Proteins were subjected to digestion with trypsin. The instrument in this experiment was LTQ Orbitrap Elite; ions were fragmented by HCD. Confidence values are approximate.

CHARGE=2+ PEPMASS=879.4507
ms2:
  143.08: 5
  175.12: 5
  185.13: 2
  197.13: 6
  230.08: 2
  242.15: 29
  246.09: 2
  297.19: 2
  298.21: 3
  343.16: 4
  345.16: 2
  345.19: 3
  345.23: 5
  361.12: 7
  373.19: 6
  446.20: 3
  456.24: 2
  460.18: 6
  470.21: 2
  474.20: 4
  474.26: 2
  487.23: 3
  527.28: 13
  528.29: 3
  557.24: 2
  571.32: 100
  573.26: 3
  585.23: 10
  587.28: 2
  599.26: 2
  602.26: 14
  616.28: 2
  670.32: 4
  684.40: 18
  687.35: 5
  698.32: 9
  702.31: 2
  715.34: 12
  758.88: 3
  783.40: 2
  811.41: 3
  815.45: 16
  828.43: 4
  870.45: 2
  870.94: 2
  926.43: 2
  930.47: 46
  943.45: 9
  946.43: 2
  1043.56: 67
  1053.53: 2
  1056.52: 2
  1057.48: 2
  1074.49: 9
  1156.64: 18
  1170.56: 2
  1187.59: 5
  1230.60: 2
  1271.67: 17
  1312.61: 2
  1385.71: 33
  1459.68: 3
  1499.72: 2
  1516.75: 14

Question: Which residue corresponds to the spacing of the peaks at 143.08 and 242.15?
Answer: Delta = 99.07; match: valine (V) (residue mass 99.07).

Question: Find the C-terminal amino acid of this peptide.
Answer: R, that is, arginine.

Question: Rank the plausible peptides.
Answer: AAVMNDILDMIPEGIR
ID confidence: 99%

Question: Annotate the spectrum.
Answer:
  571.32 y5
  1043.56 y9
  930.47 y8
  1385.71 y12
  242.15 b3
  1156.64 y10
  684.40 y6
  1271.67 y11
  815.45 y7
  1516.75 y13
  602.26 b6
  715.34 b7
  585.23 b6-NH3
  943.45 b9
  1074.49 b10
  698.32 b7-NH3
  361.12 internal MND
  373.19 b4
  460.18 internal VMND
  1187.59 b11
  687.35 a7
  143.08 b2
  175.12 y1
  345.23 y3
  828.43 b8
  474.20 internal MNDI
  343.16 internal NDI
  758.88 y13^2+
  487.23 b5
  811.41 b8-NH3
  345.19 a4
  870.94 p-NH3^2+
  345.16 internal VMN
  1170.56 b11-NH3
  474.26 y4
  470.21 b5-NH3
  246.09 internal MN
  926.43 b9-NH3
  870.45 p-H2O^2+
  1499.72 y13-NH3
  456.24 internal NDIL
  230.08 internal ND

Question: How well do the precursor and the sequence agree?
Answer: Theoretical m/z = 879.4499, thus error = +0.9 ppm.

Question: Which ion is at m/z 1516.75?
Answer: The annotation at m/z 1516.75 is y13, which stands for the last 13 residues (MNDILDMIPEGIR), charge 1+.

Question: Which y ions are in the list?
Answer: y1, y3, y4, y5, y6, y7, y8, y9, y10, y11, y12 and y13.